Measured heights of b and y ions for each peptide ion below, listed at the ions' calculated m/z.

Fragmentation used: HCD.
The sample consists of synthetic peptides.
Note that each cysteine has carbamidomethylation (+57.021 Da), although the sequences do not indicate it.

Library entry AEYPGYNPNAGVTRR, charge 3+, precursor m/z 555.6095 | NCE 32
651.339[999] y12++;602.813[243] y11++;732.871[173] y13++
201.087[139] b2;435.749[59] y8++;574.302[53] y10++
492.770[43] y9++;175.119[30] y1;364.150[16] b3
870.490[15] y8;797.392[8] y14++;588.358[5] y5
659.395[3] y6;984.533[2] y9;432.268[2] y3
773.438[2] y7;1204.618[2] y11;681.288[2] b6

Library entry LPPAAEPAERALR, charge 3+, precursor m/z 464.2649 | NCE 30
590.825[999] y11++;542.299[89] y10++;406.741[81] y7++
506.780[50] y9++;211.144[48] b2;639.352[43] y12++
175.119[28] y1;812.474[16] y7;471.262[9] y8++
515.341[7] y4;359.240[3] y3;258.174[2] y4++
288.203[2] y2

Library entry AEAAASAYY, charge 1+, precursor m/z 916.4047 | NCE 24
572.267[999] b7;735.331[835] b8;501.230[499] b6
414.198[419] b5;343.161[254] b4;345.145[155] y2
272.124[149] b3;574.251[136] y5;503.214[123] y4
645.288[81] y6;716.325[80] y7;201.087[36] b2
416.182[27] y3;182.081[4] y1

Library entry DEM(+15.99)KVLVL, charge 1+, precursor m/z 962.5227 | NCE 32
619.276[999] b5;732.360[612] b6;392.112[567] b3
520.207[380] b4;831.428[264] b7;245.077[142] b2
571.418[69] y5;231.170[18] y2;718.453[11] y6

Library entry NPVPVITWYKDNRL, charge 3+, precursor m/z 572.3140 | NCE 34
702.885[999] y11++;402.246[675] y3;311.171[606] b3
1095.558[544] y8;808.431[540] y6;604.825[470] y9++
645.368[399] y5;994.510[398] y7;212.103[362] b2
517.273[323] y4;1208.642[312] y9;548.283[308] y8++
132.102[234] y1;654.359[194] y10++;497.759[126] y7++
404.719[74] y6++;752.420[61] y12++;323.188[42] y5++
1307.711[37] y10;288.203[32] y2

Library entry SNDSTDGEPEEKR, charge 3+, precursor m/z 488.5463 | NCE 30
658.352[999] y5;329.680[589] y5++;631.778[486] y11++
480.225[381] y8++;574.265[375] y10++;530.749[340] y9++
202.082[294] b2;175.119[247] y1;844.416[219] y7
959.443[205] y8;422.712[200] y7++;303.214[92] y2
317.109[77] b3;432.257[61] y3;1060.491[50] y9

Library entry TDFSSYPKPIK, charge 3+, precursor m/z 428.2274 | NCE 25
533.800[999] y9++;582.397[468] y5;591.314[466] y10++
460.266[455] y8++;217.082[454] b2;832.493[208] y7
919.525[185] y8;357.250[183] y3;147.113[124] y1
416.750[116] y7++;745.461[91] y6;373.234[59] y6++
291.702[57] y5++;485.345[32] y4;364.150[20] b3
260.197[15] y2;538.214[9] b5;451.182[6] b4
701.278[2] b6;512.243[2] b9++

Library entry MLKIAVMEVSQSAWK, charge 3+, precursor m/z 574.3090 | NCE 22
706.352[999] y6;916.499[497] b8;805.420[474] y7
458.753[470] b8++;656.416[355] b6;934.463[268] y8
491.261[247] y4;738.898[234] y13++;787.457[227] b7
619.320[226] y5;795.440[204] y14++;147.113[195] y1
403.214[185] y7++;508.288[180] b9++;533.255[158] y9++
551.804[155] b10++;353.680[147] y6++;333.192[135] y2
245.132[115] b2;557.348[95] b5;394.232[86] b7++
1015.568[61] b9;694.867[61] b13++;1065.503[59] y9
467.735[58] y8++;404.229[53] y3;618.308[49] y11++
328.712[36] b6++;615.833[27] b11++

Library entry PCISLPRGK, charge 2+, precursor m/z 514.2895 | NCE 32
770.488[999] y7;657.404[985] y6;258.091[919] b2
930.519[633] y8;457.288[313] y4;465.763[227] y8++
371.175[142] b3;570.372[129] y5;147.113[95] y1
458.207[43] b4;204.134[32] y2;571.291[18] b5
412.726[16] b7++;360.235[12] y3